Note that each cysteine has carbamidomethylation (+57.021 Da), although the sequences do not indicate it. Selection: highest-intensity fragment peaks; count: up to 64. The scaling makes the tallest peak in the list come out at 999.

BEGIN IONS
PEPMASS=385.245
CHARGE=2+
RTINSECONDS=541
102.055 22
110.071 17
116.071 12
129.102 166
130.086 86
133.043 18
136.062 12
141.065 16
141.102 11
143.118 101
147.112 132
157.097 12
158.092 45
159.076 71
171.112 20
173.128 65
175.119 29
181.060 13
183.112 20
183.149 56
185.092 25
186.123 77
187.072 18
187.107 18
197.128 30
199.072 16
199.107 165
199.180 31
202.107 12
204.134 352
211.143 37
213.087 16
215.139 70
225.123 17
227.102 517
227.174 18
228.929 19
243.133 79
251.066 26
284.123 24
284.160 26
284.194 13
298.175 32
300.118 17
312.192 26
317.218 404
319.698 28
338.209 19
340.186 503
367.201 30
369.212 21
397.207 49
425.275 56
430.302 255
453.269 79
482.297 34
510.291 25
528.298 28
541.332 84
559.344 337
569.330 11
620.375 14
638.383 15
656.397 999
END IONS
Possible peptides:
#1 LPEILGK [80%]
#2 LPELLGK [20%]
Observed mass: 768.475 Da
Annotated peaks for the leading candidate:
| m/z | ion |
|---|---|
| 102.06 | immonium E |
| 129.10 | y1-H2O |
| 130.09 | y1-NH3 |
| 143.12 | internal-LG-CO |
| 147.11 | y1 |
| 171.11 | internal-LG |
| 183.15 | a2 |
| 186.12 | y2-H2O |
| 187.11 | y2-NH3 |
| 199.11 | internal-PE-CO |
| 199.18 | internal-IL-CO |
| 204.13 | y2 |
| 211.14 | b2 |
| 215.14 | internal-EI-CO |
| 225.12 | internal-EI-H2O |
| 227.10 | internal-PE |
| 227.17 | internal-IL |
| 243.13 | internal-EI |
| 284.19 | internal-ILG |
| 312.19 | a3 |
| 317.22 | y3 |
| 319.70 | y6-H2O++ |
| 340.19 | b3 |
| 425.28 | a4 |
| 430.30 | y4 |
| 453.27 | b4 |
| 510.29 | internal-PEILG |
| 541.33 | y5-H2O |
| 559.34 | y5 |
| 638.38 | y6-H2O |
| 656.40 | y6 |

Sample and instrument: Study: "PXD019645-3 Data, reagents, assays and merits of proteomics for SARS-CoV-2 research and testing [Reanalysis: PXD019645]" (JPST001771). Recorded for this sample: material: cells. enzyme=trypsin. Source instrument: Orbitrap Fusion Lumos.